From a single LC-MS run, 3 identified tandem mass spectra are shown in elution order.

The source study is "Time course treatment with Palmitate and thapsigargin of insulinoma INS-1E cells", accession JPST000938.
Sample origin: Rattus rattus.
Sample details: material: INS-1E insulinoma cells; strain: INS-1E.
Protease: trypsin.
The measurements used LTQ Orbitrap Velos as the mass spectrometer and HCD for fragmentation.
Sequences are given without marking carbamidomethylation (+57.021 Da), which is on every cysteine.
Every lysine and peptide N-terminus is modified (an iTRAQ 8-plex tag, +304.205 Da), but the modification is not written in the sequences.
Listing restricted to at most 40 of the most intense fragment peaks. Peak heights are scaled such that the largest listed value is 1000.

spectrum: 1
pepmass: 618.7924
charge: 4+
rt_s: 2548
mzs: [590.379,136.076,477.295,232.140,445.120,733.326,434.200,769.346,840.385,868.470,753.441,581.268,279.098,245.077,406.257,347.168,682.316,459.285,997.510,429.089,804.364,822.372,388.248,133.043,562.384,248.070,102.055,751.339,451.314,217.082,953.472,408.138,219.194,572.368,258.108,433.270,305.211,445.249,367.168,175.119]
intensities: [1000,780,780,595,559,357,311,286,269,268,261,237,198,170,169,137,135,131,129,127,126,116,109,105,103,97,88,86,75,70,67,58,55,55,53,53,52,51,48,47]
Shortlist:
  TALYDESCSSTLASTFSN[Deamidated]GR [0.99]
Mods: deamidation on N18 | Calculated mass: 2471.1429 Da | Share of listed intensity explained: 81% | Protein match: Neuroendocrine convertase 2 (Pcsk2, P28841)
Interpreted peaks: 102.06 [E immonium] | 133.04 [C(cam) immonium] | 136.08 [Y immonium] | 175.12 [y1] | 217.08 [internal-ES] | 232.14 [y2] | 245.08 [internal-DE] | 248.07 [internal-SC] | 279.10 [internal-YD] | 305.21 [tag ion] | 347.17 [y3] | 406.26 [b1] | 408.14 [internal-YDE] | 434.20 [y4] | 459.29 [b2-H2O] | 477.30 [b2] | 562.38 [a3] | 572.37 [b3-H2O] | 581.27 [y5] | 590.38 [b3] | 682.32 [y6] | 751.34 [y7-H2O] | 753.44 [b4] | 769.35 [y7] | 822.37 [y8-H2O] | 840.39 [y8] | 868.47 [b5] | 953.47 [y9] | 997.51 [b6]

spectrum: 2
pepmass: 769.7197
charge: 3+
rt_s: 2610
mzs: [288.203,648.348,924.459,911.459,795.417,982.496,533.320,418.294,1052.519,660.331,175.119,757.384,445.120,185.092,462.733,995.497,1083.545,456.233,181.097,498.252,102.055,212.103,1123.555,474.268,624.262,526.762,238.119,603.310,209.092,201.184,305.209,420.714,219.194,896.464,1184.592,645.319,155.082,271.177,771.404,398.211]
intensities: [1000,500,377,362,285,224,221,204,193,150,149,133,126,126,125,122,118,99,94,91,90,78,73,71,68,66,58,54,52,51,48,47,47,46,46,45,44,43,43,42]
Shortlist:
  LDDFEAGATTAAT[Dehydrated]PGEADLR [0.90]
Mods: dehydration on T13 | Calculated mass: 2306.1333 Da | Share of listed intensity explained: 83% | Protein match: FAS-associated death domain protein (Fadd, Q8R2E7)
Interpreted peaks: 102.06 [E immonium] | 155.08 [internal-AT[Dehydrated]] | 175.12 [y1] | 181.10 [internal-T[Dehydrated]P] | 238.12 [internal-T[Dehydrated]PG] | 271.18 [y2-NH3] | 288.20 [y2] | 305.21 [tag ion] | 418.29 [b1] | 420.71 [y8++] | 456.23 [y9++] | 474.27 [y4] | 533.32 [b2] | 603.31 [y5] | 648.35 [b3] | 660.33 [y6] | 757.38 [y7] | 795.42 [b4] | 896.46 [a5] | 911.46 [y9] | 924.46 [b5] | 982.50 [y10] | 995.50 [b6] | 1052.52 [b7] | 1083.55 [y11] | 1123.56 [b8] | 1184.59 [y12]

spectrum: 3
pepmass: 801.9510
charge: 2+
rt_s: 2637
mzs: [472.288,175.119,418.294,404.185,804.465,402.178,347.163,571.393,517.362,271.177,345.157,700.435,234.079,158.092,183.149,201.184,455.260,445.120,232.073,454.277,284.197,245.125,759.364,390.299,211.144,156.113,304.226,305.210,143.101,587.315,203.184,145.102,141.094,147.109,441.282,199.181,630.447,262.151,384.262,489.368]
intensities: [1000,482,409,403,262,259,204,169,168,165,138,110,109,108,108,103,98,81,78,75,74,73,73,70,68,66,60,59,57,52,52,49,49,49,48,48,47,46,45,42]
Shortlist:
  LVIVN[Deamidated]GDDPLSR [0.95]
Mods: deamidation on N5 | Calculated mass: 1601.8931 Da | Share of listed intensity explained: 53% | Protein match: DNA-directed RNA polymerase subunit (Polr2a, D4A5A6)
Interpreted peaks: 158.09 [y1-NH3] | 175.12 [y1] | 183.15 [internal-PL-CO] | 211.14 [internal-PL] | 245.13 [y2-NH3] | 262.15 [y2] | 305.21 [tag ion] | 390.30 [a1] | 418.29 [b1] | 454.28 [y4-H2O] | 455.26 [y4-NH3] | 472.29 [y4] | 489.37 [a2] | 517.36 [b2] | 587.32 [y5] | 630.45 [b3] | 759.36 [y7]